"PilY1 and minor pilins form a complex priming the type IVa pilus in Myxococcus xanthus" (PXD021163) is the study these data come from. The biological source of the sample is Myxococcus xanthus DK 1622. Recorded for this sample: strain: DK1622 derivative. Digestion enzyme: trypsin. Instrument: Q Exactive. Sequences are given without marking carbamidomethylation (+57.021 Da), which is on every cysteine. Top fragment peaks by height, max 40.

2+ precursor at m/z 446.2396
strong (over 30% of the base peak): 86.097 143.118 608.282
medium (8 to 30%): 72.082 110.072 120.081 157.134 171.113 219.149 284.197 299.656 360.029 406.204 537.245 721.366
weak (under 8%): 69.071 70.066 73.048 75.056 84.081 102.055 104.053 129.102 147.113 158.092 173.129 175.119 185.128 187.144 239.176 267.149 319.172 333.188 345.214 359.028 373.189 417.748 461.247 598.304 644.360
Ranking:
  GIIAMSSGR (0.99)
Mods: none
Elemental formula: C36H66N12O12S
Mass error: +0.3 ppm
Bonds covered: 6 of 8
Protein: Tetratricopeptide repeat protein (MXAN_2465, Q1D9I8)
Stretches of unproven order: G1-I2, S7-G8
Assignments: immonium L/I = 86.097 | a2 = 143.118 | y6 = 608.282 | y5 = 537.245 | b2 = 171.113 | y4 = 406.204 | y7 = 721.366 | b3 = 284.197 | internal IA-CO = 157.134 | y1 = 175.119 | internal IA = 185.128 | immonium M = 104.053 | y1-NH3 = 158.092 | y3 = 319.172